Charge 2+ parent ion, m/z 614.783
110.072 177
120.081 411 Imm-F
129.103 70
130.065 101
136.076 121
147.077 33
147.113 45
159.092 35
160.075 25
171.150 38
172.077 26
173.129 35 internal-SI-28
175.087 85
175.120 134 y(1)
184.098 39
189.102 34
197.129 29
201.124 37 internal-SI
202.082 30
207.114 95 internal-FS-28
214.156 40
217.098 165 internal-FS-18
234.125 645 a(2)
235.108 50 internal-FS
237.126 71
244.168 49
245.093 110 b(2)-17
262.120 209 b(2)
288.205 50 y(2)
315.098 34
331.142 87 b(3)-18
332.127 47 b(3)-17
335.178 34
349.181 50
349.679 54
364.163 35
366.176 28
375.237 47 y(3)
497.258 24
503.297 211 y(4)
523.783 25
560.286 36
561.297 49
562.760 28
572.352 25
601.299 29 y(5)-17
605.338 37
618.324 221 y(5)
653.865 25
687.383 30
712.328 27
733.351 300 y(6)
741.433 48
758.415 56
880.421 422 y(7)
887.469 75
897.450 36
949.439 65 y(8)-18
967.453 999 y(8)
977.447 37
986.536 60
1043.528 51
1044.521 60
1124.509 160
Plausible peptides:
  NFSFDDQSIR - very high, 99%
Mods: none
Molecular formula: C53H77N15O19
Matched intensity: 67%
Bond coverage: 8 of 9
Taxon: Drosophila melanogaster
Measured neutral mass: 1227.551 Da
Residues whose order the peaks leave open: N1-F2

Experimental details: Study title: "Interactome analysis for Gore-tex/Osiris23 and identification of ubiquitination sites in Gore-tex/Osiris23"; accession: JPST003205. The sample is from Drosophila melanogaster. S2 cells transfected with HA- or Flag-tagged Gox; RIPA lysis; immunoprecipitation with antibody magnetic beads; digestion; nanoLC C18 with LTQ-Orbitrap Velos Pro (CID, experiment 1) or Orbitrap Eclipse with Aurora column (HCD, experiments 2-3), data-dependent. Sample details: strain: Schneider 2 (S2) cells; material: cultured cells; medium: Sf-900II serum-free medium. Protein cleavage by trypsin.